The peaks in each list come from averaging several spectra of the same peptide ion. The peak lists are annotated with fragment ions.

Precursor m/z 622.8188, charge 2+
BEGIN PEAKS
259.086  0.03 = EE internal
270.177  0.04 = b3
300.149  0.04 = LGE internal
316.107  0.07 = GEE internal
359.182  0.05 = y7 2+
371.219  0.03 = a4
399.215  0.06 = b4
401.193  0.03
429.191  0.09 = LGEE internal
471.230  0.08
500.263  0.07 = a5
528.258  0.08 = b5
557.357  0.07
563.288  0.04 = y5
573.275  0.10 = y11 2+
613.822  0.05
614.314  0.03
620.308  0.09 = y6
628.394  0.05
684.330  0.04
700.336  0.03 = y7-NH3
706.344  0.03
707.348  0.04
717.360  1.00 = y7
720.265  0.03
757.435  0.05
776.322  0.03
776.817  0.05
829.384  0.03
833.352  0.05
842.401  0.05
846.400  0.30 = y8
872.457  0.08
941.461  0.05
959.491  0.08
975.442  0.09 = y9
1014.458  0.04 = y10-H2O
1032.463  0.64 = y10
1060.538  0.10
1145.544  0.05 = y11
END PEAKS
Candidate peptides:
  VLGEEPGSMLGR: secure, 99%
Modifications: none
Formula: C52H89N15O18S
Matched intensity: 75%
Bond coverage: 7 of 11

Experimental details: The specimen is from Zea mays. The experiment used CID for fragmentation.